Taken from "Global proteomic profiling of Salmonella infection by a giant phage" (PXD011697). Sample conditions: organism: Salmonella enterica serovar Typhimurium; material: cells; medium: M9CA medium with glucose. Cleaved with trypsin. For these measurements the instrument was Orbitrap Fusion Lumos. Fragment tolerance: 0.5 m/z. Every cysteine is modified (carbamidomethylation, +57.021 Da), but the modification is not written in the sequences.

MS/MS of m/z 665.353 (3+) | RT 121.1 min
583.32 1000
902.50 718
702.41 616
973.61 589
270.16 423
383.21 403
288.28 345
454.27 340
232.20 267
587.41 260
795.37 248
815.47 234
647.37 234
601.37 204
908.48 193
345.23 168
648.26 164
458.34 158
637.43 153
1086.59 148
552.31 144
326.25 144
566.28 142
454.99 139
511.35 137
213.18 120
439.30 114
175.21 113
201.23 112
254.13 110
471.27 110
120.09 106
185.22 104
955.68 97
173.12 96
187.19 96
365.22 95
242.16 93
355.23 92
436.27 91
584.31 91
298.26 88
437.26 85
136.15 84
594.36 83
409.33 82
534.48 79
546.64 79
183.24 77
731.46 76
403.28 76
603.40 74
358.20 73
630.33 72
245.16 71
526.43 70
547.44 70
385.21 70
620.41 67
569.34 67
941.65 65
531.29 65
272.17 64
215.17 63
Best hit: [Delta:H(2)C(2)]-ENIAEPDILASLDELIGR (strong, 90%)
PTMs: an acetaldehyde adduct on the N-terminus
Explained intensity: 63%
Bonds covered: 15 of 17
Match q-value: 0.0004
Peak labels:
173.12,y3++
175.21,y1
215.17,y2-NH3
232.20,y2
242.16,a2
270.16,b2
345.23,y3
355.23,a3
365.22,b3-H2O
383.21,b3
436.27,b4-H2O
454.27,b4
458.34,y4
511.35,b9++
566.28,b5-NH3
569.34,y5-H2O
583.32,b5
584.31,b5 13C
587.41,y5
702.41,y6
795.37,b7
815.47,y7
902.50,y8
908.48,b8
973.61,y9
1086.59,y10